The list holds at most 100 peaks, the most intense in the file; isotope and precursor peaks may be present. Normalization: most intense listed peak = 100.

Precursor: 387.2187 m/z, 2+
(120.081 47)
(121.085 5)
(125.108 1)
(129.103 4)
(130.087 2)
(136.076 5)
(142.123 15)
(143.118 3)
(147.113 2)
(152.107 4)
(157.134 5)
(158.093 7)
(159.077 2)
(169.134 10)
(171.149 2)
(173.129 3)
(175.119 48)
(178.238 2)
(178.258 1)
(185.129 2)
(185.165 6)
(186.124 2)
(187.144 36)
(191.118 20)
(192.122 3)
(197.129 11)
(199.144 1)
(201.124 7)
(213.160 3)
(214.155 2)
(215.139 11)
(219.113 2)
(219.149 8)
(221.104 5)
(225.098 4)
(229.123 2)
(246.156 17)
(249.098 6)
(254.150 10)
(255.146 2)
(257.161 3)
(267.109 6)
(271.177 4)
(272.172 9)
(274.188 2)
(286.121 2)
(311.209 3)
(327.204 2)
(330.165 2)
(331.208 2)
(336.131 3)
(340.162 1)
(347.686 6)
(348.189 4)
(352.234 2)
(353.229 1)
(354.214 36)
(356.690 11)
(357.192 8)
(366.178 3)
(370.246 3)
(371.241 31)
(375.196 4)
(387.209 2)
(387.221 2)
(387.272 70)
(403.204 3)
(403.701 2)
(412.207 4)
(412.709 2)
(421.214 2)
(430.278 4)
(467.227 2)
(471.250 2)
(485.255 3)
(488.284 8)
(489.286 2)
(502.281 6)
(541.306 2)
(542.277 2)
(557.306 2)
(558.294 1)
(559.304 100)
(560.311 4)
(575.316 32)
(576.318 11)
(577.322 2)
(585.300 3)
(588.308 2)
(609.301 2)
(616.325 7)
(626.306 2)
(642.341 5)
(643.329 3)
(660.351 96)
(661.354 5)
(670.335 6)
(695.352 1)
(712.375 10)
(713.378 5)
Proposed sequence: ITGMPVR (strong, 90%)
Modified residues: none; Calculated mass: 772.4265 Da; Explained intensity: 48%; Cleavages seen: 6 of 6; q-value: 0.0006
Identified fragments: 559.304 y5; 660.351 y6; 175.119 y1; 187.144 a2; 354.214 y3-NH3; 371.241 y3; 197.129 b2-H2O; 215.139 b2; 254.150 b3-H2O; 158.093 y1-NH3; 502.281 y4; 661.354 y6 isotope; 642.341 y6-H2O; 560.311 y5 isotope; 257.161 y2-NH3; 403.204 b4; 643.329 y6-NH3; 485.255 y4-NH3; 542.277 y5-NH3; 159.077 internal TG; 286.121 internal GMP; 274.188 y2; 387.221 precursor++; 353.229 y3-H2O
Probably co-isolated: AFVEHSLEAR [z=3] - 219.113 b2; 246.156 y2; 375.196 y3; 488.284 y4; 575.316 y5; 712.375 y6

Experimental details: The sample material stems from Moorella thermoacetica ATCC 39073. Sample details: strain: ATCC 39073. The digest was prepared with trypsin. Fragmentation by HCD; spectra measured on Orbitrap Fusion Lumos.